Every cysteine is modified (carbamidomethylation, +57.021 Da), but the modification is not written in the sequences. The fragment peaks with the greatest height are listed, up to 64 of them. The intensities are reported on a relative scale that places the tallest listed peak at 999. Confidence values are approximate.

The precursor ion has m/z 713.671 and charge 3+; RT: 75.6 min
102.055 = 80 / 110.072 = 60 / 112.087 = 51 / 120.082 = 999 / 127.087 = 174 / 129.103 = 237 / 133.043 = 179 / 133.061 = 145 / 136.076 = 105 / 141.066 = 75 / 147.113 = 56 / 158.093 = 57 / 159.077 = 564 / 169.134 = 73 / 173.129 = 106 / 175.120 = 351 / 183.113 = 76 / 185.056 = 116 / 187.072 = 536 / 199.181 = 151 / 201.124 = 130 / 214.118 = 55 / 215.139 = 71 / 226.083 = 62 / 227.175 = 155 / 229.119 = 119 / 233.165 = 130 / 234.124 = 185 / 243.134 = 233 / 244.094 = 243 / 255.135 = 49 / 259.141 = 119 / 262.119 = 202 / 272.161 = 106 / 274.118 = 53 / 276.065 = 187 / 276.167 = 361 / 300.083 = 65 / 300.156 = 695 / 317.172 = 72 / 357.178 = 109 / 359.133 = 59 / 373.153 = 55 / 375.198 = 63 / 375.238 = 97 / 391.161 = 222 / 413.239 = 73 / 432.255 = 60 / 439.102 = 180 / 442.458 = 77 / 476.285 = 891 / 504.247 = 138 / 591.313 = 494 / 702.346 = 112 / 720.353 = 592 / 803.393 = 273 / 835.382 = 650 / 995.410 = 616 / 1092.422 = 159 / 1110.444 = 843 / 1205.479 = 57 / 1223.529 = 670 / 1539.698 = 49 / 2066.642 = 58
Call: DALLENFILDCDEDTVTR, firm
Calculated monoisotopic mass: 2137.9838 Da
Share of listed intensity explained: 85%
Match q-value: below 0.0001
Source protein: Transcription elongation factor GreA (greA, A0A0B7GV08)
Order taken from the database: D1-A2, E5-F7
What each peak is:
102.055 = 80 "immonium E" / 110.072 = 60 "none" / 112.087 = 51 "immonium R-NH3" / 120.082 = 999 "immonium F" / 127.087 = 174 "none" / 129.103 = 237 "none" / 133.043 = 179 "immonium C(cam)" / 133.061 = 145 "none" / 136.076 = 105 "none" / 141.066 = 75 "none" / 147.113 = 56 "none" / 158.093 = 57 "y1-NH3" / 159.077 = 564 "a2" / 169.134 = 73 "none" / 173.129 = 106 "internal-TV-CO" / 175.120 = 351 "y1" / 183.113 = 76 "internal-TV-H2O" / 185.056 = 116 "none" / 187.072 = 536 "b2" / 199.181 = 151 "internal-LL-CO" / 201.124 = 130 "internal-TV" / 214.118 = 55 "none" / 215.139 = 71 "internal-LE-CO" / 226.083 = 62 "internal-EN-H2O" / 227.175 = 155 "internal-LL" / 229.119 = 119 "internal-LD" / 233.165 = 130 "none" / 234.124 = 185 "internal-NF-CO" / 243.134 = 233 "internal-LE" / 244.094 = 243 "internal-EN" / 255.135 = 49 "none" / 259.141 = 119 "y2-NH3" / 262.119 = 202 "internal-NF" / 272.161 = 106 "a3" / 274.118 = 53 "none" / 276.065 = 187 "internal-DC" / 276.167 = 361 "y2" / 300.083 = 65 "none" / 300.156 = 695 "b3" / 317.172 = 72 "none" / 357.178 = 109 "internal-LEN" / 359.133 = 59 "none" / 373.153 = 55 "internal-ENF-H2O" / 375.198 = 63 "none" / 375.238 = 97 "y3" / 391.161 = 222 "internal-ENF" / 413.239 = 73 "b4" / 432.255 = 60 "none" / 439.102 = 180 "none" / 442.458 = 77 "none" / 476.285 = 891 "y4" / 504.247 = 138 "internal-LENF" / 591.313 = 494 "y5" / 702.346 = 112 "y6-H2O" / 720.353 = 592 "y6" / 803.393 = 273 "b7" / 835.382 = 650 "y7" / 995.410 = 616 "y8" / 1092.422 = 159 "y9-H2O" / 1110.444 = 843 "y9" / 1205.479 = 57 "none" / 1223.529 = 670 "y10" / 1539.698 = 49 "none" / 2066.642 = 58 "none"

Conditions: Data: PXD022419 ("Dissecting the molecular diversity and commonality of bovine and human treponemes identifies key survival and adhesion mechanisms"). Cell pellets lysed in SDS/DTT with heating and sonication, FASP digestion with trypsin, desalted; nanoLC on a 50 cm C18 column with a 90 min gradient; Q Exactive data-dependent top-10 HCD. Sample conditions: material: cell pellet. Protein cleavage by trypsin. The mass spectrometer was Q Exactive.